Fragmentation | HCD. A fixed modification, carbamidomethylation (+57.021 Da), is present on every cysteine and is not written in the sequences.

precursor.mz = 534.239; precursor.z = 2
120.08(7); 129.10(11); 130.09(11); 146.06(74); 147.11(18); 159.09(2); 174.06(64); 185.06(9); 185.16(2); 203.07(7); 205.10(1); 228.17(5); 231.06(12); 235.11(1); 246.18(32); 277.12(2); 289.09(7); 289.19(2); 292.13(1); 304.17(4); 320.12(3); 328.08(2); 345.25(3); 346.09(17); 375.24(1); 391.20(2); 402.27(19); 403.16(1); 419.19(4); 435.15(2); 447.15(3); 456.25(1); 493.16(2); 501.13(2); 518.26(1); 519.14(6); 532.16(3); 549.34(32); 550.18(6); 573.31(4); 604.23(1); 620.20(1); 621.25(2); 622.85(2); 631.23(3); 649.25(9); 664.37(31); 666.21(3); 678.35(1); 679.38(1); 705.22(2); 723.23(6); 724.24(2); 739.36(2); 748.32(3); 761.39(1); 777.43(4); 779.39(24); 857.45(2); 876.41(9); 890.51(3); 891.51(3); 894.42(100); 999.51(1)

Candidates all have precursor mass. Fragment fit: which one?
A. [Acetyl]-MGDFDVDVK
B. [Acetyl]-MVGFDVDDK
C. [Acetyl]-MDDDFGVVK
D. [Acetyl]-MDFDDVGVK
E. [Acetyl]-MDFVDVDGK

The answer is C, [Acetyl]-MDDDFGVVK.

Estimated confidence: 99%
Interpreted peaks: [(894.42, "y8"), (146.06, "a1"), (174.06, "b1"), (549.34, "y5"), (246.18, "y2"), (664.37, "y6"), (779.39, "y7"), (402.27, "y4"), (147.11, "y1"), (346.09, "int DDD"), (231.06, "int DD"), (129.10, "y1-H2O"), (130.09, "y1-NH3"), (876.41, "y8-H2O"), (203.07, "int DD-CO"), (120.08, "imm F"), (289.09, "b2"), (723.23, "b6"), (519.14, "b4"), (228.17, "y2-H2O"), (419.19, "int DFGV"), (304.17, "int FGV"), (345.25, "y3"), (320.12, "int DFG"), (666.21, "b5"), (435.15, "int DDFG"), (705.22, "b6-H2O"), (501.13, "b4-H2O"), (493.16, "int DDDF"), (205.10, "int FG")]